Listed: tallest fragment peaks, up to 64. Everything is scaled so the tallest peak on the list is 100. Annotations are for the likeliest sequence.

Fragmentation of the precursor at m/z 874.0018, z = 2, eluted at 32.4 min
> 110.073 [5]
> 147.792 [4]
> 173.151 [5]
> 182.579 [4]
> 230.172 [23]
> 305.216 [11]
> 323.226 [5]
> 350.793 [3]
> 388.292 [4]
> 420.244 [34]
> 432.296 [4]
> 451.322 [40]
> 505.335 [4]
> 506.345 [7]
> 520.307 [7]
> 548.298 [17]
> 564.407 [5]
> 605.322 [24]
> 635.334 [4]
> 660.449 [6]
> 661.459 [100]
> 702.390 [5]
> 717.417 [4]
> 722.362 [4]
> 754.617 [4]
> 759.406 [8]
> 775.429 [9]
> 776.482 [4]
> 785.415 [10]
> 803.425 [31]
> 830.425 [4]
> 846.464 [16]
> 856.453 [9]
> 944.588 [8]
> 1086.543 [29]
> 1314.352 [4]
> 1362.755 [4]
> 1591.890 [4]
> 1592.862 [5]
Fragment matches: 661.459 [y3], 451.322 [y1], 420.244 [b1], 803.425 [b5], 1086.543 [b8], 605.322 [b3], 548.298 [b2], 305.216 [tag ion], 785.415 [b5-H2O], 775.429 [a5], 856.453 [b6-H2O], 944.588 [y6], 520.307 [a2], 564.407 [y2], 776.482 [y4]
Putative peptide: [TMTpro]-DQGPTAPDPLK[TMTpro] (confidence 99%)
Error: +4.7 ppm; Explained intensity: 70%; Cleavages seen: 8 of 10; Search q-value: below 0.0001; From protein: Microtubule-associated protein 6 (Map6, Q7TSJ2); Location: 863-873; Taxon: Mus musculus; Precursor neutral mass: 1745.989 Da

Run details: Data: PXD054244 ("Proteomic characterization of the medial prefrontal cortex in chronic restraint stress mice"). In terms of species, the sample is from Mus musculus. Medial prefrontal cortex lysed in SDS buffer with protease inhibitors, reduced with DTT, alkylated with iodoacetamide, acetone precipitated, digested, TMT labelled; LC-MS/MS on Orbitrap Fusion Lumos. Recorded for this sample: material: medial prefrontal cortex. The peptides result from digestion with trypsin. For these measurements the instrument was Orbitrap Fusion Lumos.